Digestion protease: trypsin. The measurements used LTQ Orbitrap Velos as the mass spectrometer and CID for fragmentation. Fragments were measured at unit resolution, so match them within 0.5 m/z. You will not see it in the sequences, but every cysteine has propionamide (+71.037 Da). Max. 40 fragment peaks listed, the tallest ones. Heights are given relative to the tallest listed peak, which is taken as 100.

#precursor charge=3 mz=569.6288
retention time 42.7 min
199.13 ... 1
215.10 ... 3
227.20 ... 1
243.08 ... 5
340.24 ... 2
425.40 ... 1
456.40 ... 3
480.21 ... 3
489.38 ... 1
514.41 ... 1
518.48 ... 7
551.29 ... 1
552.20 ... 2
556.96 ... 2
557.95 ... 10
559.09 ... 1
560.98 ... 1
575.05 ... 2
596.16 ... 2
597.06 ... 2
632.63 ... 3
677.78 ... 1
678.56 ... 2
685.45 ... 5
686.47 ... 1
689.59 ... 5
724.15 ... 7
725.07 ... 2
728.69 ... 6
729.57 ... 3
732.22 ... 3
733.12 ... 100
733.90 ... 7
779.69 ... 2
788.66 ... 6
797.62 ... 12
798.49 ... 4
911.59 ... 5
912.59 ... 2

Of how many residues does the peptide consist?
15 residues long.

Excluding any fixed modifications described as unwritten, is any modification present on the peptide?
The answer is no.

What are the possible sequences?
LESNDLGEQTGLFKR, 0.99

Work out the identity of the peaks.
215.10 is a2 | 243.08 is b2 | 518.48 is y9++ | 632.63 is y11++ | 689.59 is y12++ | 733.12 is y13++ | 797.62 is y14++

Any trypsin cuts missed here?
Missed cleavage count: 1; located after K14.

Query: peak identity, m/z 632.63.
The peak at m/z 632.63 is the ion y11++, which here means the last 11 residues (DLGEQTGLFKR), charge 2+.